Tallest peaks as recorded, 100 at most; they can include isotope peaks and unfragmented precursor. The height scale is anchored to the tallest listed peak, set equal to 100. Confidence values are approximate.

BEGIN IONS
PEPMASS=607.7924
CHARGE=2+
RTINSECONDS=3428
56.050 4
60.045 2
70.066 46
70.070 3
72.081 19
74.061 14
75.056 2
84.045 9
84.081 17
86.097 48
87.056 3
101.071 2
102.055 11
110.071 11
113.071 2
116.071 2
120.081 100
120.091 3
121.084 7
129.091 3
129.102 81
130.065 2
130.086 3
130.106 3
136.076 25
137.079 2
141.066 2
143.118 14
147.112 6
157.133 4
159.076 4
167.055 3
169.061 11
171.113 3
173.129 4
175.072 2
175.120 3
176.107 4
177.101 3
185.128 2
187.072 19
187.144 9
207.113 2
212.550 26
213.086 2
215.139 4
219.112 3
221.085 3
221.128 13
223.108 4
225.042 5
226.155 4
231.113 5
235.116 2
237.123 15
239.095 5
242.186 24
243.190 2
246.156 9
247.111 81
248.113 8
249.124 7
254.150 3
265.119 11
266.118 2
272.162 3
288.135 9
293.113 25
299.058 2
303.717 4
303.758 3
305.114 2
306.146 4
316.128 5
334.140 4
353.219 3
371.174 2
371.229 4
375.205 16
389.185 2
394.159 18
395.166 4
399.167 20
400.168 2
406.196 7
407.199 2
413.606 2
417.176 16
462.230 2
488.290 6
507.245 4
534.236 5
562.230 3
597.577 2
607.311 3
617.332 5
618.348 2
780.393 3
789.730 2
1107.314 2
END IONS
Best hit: EGFTYELKPM (prob. 99%)
Modifications: none
Chemical formula: C56H83N11O17S
Calculated monoisotopic mass: 1213.5689 Da
Error: +1.1 ppm
Share of listed intensity explained: 64%
Cleavages seen: 7 of 9
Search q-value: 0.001
Protein's organism: Fructobacillus tropaeoli
Measured neutral mass: 1213.570 Da
Termini: one end was not made by the enzyme
Stretches of unproven order: E1-G2, P9-M10
Identified fragments:
247.111  y2
375.205  y3
488.290  y4
617.332  y5
780.393  y6
187.072  b2
334.140  b3
169.061  b2-H2O
316.128  b3-H2O
417.176  b4-H2O
102.055  a1
159.076  a2
306.146  a3
221.128  internal FT-CO
226.155  internal KP
231.113  internal FT-H2O
237.123  internal TY-CO
242.186  internal LK
249.124  internal FT
265.119  internal TY
293.113  internal YE
353.219  internal ELK-H2O
371.229  internal ELK
394.159  internal TYE
406.196  internal YEL
507.245  internal TYEL
70.066  P immonium
74.061  T immonium
84.045  E-H2O immonium
84.081  K-NH3 immonium
86.097  L/I immonium
120.081  F immonium
136.076  Y immonium
121.084  F immonium iso1
137.079  Y immonium iso1
243.190  internal LK iso1
248.113  y2 iso1
395.166  internal TYE iso1
407.199  internal YEL iso1

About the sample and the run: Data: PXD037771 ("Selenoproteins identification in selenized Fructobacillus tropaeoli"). Sample: Fructobacillus tropaeoli. Experimental condition: strain: CRL 2034; material: cell-free extract; medium: MRSf; time: 24 h growth; extract: size-exclusion chromatography selenium peak fraction, trypsin digest. Proteins were cut into peptides with trypsin. The fragmentation method was HCD, and the measurements were made on Q Exactive HF.